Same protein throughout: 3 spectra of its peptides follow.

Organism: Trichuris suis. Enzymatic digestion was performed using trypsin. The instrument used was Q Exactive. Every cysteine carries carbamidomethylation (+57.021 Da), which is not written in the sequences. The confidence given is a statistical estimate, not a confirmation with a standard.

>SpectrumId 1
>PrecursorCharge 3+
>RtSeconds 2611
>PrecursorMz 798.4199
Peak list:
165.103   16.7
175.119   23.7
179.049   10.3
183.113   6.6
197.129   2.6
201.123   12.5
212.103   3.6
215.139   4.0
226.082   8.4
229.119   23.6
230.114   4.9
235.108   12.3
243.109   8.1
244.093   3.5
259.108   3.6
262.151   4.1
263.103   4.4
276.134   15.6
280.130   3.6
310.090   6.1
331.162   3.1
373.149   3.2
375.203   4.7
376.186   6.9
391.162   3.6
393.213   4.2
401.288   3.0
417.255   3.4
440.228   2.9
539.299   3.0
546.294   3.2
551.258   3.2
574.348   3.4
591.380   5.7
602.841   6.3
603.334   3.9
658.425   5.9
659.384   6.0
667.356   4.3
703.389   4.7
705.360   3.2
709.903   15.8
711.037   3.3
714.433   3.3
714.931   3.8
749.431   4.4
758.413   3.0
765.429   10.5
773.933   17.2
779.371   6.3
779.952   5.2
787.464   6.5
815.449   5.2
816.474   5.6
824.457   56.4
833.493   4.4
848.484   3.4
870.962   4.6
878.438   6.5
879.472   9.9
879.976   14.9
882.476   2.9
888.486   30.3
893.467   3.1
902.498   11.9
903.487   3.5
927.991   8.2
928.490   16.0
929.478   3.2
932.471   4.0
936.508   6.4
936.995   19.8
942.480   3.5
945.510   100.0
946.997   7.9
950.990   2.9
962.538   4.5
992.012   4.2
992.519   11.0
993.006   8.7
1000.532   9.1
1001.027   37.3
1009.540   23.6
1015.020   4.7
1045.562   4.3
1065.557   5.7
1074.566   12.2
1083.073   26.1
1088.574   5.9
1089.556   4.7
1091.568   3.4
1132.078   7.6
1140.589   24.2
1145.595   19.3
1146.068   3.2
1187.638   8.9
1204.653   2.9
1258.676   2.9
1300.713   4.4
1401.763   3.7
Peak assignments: 945.510: y15^2+ | 824.457: y13^2+ | 1001.027: y16-NH3^2+ | 888.486: y14^2+ | 1083.073: y17^2+ | 1140.589: y18^2+ | 175.119: y1 | 229.119: b2 | 1009.540: y16^2+ | 936.995: y15-NH3^2+ | 773.933: y12^2+ | 709.903: y11^2+ | 276.134: FQ internal | 879.976: y14-NH3^2+ | 201.123: a2 | 235.108: DF-CO internal | 1074.566: y8-NH3 | 765.429: y12-NH3^2+ | 879.472: y14-H2O^2+ | 1000.532: y16-H2O^2+ | 1187.638: y9-NH3 | 243.109: QN internal | 1132.078: y18-NH3^2+ | 376.186: b3 | 936.508: y15-H2O^2+ | 602.841: y9^2+ | 659.384: y10^2+ | 591.380: y4 | 816.474: y6-NH3 | 815.449: y13-H2O^2+ | 230.114: QT internal | 703.389: y5-NH3 | 962.538: y7 | 263.103: DF internal | 833.493: y6 | 1300.713: y10-NH3 | 215.139: TL internal | 1401.763: y11-NH3 | 391.162: DFQ internal | 212.103: QT-H2O internal | 574.348: y4-NH3 | 1091.568: y8 | 417.255: y6^2+ | 546.294: y8^2+ | 331.162: TQT internal | 1204.653: y9 | 197.129: TL-H2O internal
Ranked matches: {"IDFQNQTQTLLEELEFLRR": "99%"}

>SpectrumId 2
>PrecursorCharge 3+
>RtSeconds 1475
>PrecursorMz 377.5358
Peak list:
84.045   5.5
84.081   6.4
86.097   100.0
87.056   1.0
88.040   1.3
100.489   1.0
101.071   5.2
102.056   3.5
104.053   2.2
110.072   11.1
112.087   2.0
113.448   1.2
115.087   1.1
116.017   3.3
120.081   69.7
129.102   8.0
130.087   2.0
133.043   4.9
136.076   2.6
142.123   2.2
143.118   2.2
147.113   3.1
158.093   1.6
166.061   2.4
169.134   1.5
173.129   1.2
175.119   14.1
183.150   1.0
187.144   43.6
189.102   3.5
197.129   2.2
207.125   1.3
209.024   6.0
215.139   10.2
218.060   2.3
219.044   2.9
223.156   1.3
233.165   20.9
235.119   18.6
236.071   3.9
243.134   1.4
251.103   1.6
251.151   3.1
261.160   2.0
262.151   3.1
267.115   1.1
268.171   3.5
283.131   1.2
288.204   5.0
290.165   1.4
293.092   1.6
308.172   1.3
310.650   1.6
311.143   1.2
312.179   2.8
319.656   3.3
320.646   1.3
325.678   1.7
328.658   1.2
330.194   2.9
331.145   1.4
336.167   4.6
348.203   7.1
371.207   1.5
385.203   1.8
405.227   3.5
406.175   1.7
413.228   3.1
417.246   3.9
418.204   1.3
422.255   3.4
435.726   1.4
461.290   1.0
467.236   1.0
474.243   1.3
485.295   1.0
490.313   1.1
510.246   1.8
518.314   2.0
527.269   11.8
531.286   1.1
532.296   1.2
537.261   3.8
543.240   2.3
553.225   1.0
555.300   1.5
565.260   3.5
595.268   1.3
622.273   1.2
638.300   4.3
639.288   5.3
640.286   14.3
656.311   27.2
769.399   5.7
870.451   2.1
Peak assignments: 86.097: immonium L/I | 120.081: immonium F | 187.144: IT-CO internal | 656.311: y5 | 233.165: a2 | 175.119: y1 | 527.269: y4 | 110.072: immonium H | 215.139: IT internal | 769.399: y6 | 84.045: immonium E-H2O | 639.288: y5-NH3 | 638.300: y5-H2O | 102.056: immonium E | 319.656: y5-H2O^2+ | 413.228: y3 | 312.179: y2 | 197.129: IT-H2O internal | 870.451: y7 | 261.160: b2 | 112.087: immonium R-NH3 | 510.246: y4-NH3 | 385.203: y6^2+ | 158.093: y1-NH3 | 435.726: y7^2+ | 243.134: LE internal | 328.658: y5^2+ | 87.056: immonium N
Ranked matches: {"FITLENTHR": "99%"}

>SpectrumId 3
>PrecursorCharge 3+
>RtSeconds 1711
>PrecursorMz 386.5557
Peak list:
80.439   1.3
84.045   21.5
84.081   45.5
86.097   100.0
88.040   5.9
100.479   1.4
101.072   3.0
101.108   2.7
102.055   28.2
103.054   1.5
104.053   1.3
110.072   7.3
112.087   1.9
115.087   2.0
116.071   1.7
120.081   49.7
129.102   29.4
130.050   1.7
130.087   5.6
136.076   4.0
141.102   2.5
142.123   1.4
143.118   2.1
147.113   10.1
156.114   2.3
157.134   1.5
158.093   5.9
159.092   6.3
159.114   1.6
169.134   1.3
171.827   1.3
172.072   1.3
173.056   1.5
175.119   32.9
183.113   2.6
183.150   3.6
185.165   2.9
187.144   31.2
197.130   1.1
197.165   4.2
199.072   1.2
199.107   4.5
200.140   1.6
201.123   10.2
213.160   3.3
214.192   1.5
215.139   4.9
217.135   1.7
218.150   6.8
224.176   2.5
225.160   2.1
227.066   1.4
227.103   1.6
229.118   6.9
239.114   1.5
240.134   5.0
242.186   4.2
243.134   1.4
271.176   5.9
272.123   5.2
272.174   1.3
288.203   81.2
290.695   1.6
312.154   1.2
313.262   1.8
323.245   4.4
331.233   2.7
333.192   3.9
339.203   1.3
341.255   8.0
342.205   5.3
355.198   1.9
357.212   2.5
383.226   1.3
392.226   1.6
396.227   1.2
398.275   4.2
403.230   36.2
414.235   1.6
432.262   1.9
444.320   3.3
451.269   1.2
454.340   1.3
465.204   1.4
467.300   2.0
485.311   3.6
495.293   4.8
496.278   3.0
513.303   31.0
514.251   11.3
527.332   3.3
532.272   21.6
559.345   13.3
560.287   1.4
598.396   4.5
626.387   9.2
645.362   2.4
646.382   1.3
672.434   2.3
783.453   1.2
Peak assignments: 86.097: immonium L/I | 288.203: y2 | 84.081: immonium K-NH3 | 403.230: y3 | 175.119: y1 | 513.303: b5 | 102.055: immonium E | 532.272: y4 | 84.045: immonium E-H2O | 201.123: DL-CO internal | 626.387: b6 | 341.255: b3 | 229.118: DL internal | 158.093: y1-NH3 | 88.040: immonium D | 271.176: y2-NH3 | 272.123: VGD internal | 215.139: LE-CO internal | 495.293: b5-H2O | 598.396: a6 | 323.245: b3-H2O | 398.275: b4 | 242.186: b2 | 485.311: a5 | 213.160: LV internal | 496.278: b5-NH3 | 185.165: LV-CO internal | 101.108: a1 | 224.176: b2-H2O | 645.362: y5 | 225.160: b2-NH3 | 112.087: immonium R-NH3 | 313.262: a3 | 214.192: a2 | 173.056: GD internal | 243.134: LE internal
Ranked matches: {"KLVGDLEDLR": "99%"}

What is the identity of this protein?
Intermediate filament tail domain protein (M513_02789, A0A085MGI8).

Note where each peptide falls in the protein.
KLVGDLEDLR (107-116), IDFQNQTQTLLEELEFLRR (240-258), FITLENTHR (507-515).

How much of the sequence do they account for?
Sequence coverage is 6% (38 of 606 residues).